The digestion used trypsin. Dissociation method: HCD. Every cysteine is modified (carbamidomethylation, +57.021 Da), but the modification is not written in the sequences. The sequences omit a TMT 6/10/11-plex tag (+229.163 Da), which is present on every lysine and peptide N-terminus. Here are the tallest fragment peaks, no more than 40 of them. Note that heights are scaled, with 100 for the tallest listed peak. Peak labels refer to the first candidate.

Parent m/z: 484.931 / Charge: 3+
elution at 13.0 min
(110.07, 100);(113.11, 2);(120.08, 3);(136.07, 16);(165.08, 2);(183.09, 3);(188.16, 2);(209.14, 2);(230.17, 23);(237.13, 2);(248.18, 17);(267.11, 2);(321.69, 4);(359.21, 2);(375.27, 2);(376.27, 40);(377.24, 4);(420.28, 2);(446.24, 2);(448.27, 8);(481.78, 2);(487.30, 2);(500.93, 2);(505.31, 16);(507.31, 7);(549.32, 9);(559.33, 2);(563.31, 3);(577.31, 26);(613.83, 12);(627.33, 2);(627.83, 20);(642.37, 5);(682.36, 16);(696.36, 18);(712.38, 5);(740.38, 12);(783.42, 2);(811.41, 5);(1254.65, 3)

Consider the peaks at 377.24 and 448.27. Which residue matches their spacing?
A residue mass of 71.04, that of alanine (A), matches the observed gap of 71.03.

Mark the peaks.
376.27 (y1); 505.31 (y2); 642.37 (y3); 321.69 (y3++); 377.24 (b1); 448.27 (b2); 577.31 (b3); 740.38 (b4); 811.41 (b5); 487.30 (y2-H2O); 420.28 (a2); 549.32 (a3); 712.38 (a4); 783.42 (a5); 267.11 (int. HE); 110.07 (Imm-H); 120.08 (Imm-F); 136.07 (Imm-Y); 230.17 (intact tag)

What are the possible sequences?
- FAEYAHEK (0.99)